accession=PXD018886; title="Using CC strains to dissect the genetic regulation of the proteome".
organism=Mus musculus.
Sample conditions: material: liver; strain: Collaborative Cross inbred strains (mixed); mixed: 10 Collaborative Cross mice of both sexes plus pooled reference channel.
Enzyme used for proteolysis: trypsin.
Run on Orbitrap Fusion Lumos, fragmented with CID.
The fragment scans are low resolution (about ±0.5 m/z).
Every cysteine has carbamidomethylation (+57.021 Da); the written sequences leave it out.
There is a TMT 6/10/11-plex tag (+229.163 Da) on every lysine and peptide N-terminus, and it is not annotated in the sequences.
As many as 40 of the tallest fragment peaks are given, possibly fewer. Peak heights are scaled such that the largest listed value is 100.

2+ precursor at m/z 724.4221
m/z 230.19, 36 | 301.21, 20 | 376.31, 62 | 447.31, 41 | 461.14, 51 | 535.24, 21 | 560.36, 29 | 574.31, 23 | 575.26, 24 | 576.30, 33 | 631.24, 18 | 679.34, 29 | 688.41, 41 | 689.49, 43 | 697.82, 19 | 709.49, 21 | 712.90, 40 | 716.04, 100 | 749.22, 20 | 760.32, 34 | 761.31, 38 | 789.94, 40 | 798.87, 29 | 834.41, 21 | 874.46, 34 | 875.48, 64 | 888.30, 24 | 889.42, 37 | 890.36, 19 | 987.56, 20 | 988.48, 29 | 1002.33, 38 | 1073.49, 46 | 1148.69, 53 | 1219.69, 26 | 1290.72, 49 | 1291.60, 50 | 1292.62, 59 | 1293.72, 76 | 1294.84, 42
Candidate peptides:
#1 ACLGEQLAK | firm, 99%
Mods: only the fixed ones
Molecular formula: C57[13C]8H112N14[15N]2O18S
Precursor mass error: +1.8 ppm
Matched intensity: 27%
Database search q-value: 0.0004
Protein: Cytochrome P450 2J5 (Cyp2j5, O54749)
Position in protein: 446-454
Taxon: Mus musculus
Order taken from the database: none
Identified fragments: y1 = 376.31; y2 = 447.31; y3 = 560.36; y4 = 688.41; y6 = 874.46; y7 = 987.56; b1 = 301.21; b2 = 461.14; b3 = 574.31; b4 = 631.24; b5 = 760.32; b6 = 888.30